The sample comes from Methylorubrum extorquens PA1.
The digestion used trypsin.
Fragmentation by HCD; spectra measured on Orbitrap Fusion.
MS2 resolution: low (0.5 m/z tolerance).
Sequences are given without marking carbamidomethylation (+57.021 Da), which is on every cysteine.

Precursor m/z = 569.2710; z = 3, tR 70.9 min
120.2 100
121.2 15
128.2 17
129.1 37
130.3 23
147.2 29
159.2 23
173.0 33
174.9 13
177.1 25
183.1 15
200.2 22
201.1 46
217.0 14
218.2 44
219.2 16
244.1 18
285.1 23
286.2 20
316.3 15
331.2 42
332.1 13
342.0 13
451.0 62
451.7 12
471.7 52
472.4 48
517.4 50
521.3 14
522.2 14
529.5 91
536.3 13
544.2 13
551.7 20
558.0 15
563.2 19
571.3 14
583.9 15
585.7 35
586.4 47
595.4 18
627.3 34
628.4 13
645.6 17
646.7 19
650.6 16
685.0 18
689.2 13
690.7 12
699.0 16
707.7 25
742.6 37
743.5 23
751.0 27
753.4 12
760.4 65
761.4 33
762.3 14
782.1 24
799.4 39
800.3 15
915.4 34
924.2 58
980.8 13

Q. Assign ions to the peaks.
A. 147.2 y1 +K | 218.2 y2 +A | 331.2 y3 +I | 517.4 y4 +W | 645.6 y5 +Q | 760.4 y6 +D | 285.1 b2 +FH | 342.0 b3 +G | 627.3 b6 +LDG | 742.6 b7 +D | 799.4 b8 +G | 595.4 b11++ +FDQ | 129.1 y1-H2O | 200.2 y2-H2O | 120.2 imm F | 159.2 imm W | 628.4 b6 isotope | 743.5 b7 isotope | 761.4 y6 isotope | 800.3 b8 isotope

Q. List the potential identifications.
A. FHGLDGDGFDQWIAK (99%)

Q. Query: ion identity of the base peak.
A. m/z 120.2 represents imm F, namely the immonium ion of phenylalanine.